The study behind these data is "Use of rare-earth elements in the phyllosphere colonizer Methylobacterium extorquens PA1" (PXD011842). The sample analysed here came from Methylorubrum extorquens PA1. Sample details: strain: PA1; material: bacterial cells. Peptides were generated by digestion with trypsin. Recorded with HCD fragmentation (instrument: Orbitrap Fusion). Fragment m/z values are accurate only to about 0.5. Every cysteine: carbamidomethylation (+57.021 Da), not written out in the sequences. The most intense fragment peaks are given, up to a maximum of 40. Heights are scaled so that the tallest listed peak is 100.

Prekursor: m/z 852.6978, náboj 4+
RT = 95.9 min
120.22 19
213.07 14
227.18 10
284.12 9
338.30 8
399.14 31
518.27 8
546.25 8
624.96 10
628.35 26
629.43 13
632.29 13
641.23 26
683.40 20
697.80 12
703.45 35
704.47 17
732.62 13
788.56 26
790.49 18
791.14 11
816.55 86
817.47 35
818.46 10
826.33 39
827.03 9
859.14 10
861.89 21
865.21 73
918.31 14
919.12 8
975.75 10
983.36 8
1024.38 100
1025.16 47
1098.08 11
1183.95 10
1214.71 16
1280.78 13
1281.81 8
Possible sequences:
- SRFALGALPEGDFPDLAAGELPHSFAIPAAELK | firm
Backbone bonds with an ion: 14 of 32 | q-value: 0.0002 | Neutral mass: 3406.762 Da | Residues the ladder does not order: S1-G6, P9-E10, G11-D12, G19-E20, P22-I27, P28-K33
Peaks accounted for: 628.35: y6 | 1280.78: y12 | 641.23: y12^2+ | 697.80: y13^2+ | 790.49: y15^2+ | 826.33: y16^2+ | 861.89: y17^2+ | 918.31: y18^2+ | 975.75: y19^2+ | 1024.38: y20^2+ | 683.40: y20^3+ | 1098.08: y21^2+ | 1183.95: y23^2+ | 865.21: y25^3+ | 632.29: b6 | 703.45: b7 | 816.55: b8 | 1214.71: b12 | 227.18: b2-17 | 120.22: F immonium | 629.43: y6 isotope | 704.47: b7 isotope | 817.47: b8 isotope | 1281.81: y12 isotope